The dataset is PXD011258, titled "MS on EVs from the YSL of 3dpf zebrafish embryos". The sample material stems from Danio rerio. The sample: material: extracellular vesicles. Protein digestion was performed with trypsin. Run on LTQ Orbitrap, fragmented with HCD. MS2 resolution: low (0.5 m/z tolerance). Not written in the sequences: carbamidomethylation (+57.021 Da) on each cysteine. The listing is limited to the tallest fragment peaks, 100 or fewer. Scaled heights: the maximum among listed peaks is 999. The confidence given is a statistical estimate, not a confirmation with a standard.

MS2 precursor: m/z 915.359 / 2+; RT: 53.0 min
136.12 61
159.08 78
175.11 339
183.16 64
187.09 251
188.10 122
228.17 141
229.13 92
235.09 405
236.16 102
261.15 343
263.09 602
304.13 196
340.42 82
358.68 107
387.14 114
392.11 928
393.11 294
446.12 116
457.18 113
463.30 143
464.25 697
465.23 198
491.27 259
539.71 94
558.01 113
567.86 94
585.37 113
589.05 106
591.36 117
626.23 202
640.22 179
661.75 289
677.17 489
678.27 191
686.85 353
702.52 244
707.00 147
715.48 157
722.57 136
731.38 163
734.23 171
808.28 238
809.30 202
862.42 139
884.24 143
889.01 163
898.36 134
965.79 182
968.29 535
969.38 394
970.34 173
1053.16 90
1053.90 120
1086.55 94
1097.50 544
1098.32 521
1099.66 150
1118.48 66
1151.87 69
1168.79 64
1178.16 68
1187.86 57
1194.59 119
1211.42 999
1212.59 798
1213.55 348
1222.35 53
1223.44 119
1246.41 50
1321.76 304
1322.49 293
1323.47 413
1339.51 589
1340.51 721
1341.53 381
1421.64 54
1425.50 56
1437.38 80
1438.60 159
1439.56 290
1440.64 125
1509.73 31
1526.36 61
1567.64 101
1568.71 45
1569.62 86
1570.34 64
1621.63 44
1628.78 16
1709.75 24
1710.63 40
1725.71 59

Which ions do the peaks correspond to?
175.11  y(1)
304.13  y(2)
464.25  y(3)
677.17  y(5)
808.28  y(6)
968.29  y(7)
1097.50  y(8)
1211.42  y(9)
1339.51  y(10)
1438.60  y(11)
1567.64  y(12)
263.09  b(2)
392.11  b(3)
491.27  b(4)
862.42  b(7)
446.12  y(3)-H2O
1322.49  y(10)-NH3
1421.64  y(11)-NH3
235.09  a(2)
393.11  b(3) M+1
465.23  y(3) M+1
678.27  y(5) M+1
969.38  y(7) M+1
1212.59  y(9) M+1
1568.71  y(12) M+1

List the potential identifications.
MMEVQNECMNVCER
Estimated confidence: almost certain

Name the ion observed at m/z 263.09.
m/z 263.09 corresponds to b(2), i.e. the first 2 residues (MM), charge 1+.